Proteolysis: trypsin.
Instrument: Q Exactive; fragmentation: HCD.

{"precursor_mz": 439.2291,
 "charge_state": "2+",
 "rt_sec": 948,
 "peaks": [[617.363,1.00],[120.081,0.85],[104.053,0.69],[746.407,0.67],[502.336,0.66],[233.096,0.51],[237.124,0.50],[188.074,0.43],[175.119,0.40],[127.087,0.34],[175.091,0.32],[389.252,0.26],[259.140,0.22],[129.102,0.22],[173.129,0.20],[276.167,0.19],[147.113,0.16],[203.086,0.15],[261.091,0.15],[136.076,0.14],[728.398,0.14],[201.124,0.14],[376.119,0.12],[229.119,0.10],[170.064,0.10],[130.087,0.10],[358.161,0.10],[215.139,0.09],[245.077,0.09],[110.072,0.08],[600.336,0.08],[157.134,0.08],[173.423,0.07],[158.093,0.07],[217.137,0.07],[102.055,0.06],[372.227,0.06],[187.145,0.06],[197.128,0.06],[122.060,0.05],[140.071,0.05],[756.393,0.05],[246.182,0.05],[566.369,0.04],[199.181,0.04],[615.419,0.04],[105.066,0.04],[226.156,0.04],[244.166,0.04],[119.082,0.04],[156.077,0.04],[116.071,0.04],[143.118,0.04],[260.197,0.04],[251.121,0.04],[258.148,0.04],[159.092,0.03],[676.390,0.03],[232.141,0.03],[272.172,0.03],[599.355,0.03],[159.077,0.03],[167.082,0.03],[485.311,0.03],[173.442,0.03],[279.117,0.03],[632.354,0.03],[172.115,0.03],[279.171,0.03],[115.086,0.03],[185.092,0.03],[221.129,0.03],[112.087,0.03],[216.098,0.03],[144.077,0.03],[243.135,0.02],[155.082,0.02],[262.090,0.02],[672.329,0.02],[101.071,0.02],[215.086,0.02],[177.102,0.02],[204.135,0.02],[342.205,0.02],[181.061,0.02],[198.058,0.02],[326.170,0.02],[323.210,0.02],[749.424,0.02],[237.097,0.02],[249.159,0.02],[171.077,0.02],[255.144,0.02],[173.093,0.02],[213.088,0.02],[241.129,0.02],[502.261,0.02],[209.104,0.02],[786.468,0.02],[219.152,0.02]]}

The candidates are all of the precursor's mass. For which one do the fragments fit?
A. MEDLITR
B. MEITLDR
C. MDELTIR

Answer: A (MEDLITR). Matching b and y ions: 8 for A, 4 for B and 5 for C.

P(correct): 0.99
Peak annotations: [(175.119, "y1"), (276.167, "y2"), (389.252, "y3"), (502.336, "y4"), (617.363, "y5"), (746.407, "y6"), (261.091, "b2"), (376.119, "b3"), (158.093, "y1-NH3"), (259.140, "y2-NH3"), (372.227, "y3-NH3"), (485.311, "y4-NH3"), (599.355, "y5-H2O"), (600.336, "y5-NH3"), (728.398, "y6-H2O"), (233.096, "a2"), (187.145, "int(IT-CO)"), (197.128, "int(IT-H2O)"), (201.124, "int(DL-CO)"), (215.139, "int(IT)"), (229.119, "int(DL)"), (245.077, "int(ED)"), (342.205, "int(DLI)"), (358.161, "int(EDL)"), (102.055, "immonium E"), (104.053, "immonium M"), (112.087, "immonium R-NH3")]